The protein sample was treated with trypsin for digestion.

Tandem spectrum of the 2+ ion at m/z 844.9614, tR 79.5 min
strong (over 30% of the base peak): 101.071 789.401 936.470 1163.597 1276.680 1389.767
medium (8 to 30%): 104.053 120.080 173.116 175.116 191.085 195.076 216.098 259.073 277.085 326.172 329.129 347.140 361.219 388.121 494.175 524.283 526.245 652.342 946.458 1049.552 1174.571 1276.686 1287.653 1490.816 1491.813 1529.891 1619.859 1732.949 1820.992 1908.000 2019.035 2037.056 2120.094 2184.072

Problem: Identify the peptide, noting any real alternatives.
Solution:
  LEGIINIFHQYSVR	99%

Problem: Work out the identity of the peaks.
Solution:
m/z 101.071: immonium Q
m/z 120.080: immonium F
m/z 361.219: y3
m/z 524.283: y4
m/z 652.342: y5
m/z 789.401: y6
m/z 936.470: y7
m/z 1049.552: y8
m/z 1163.597: y9
m/z 1276.680: y10
m/z 1389.767: y11

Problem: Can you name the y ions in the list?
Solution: y3, y4, y5, y6, y7, y8, y9, y10 and y11.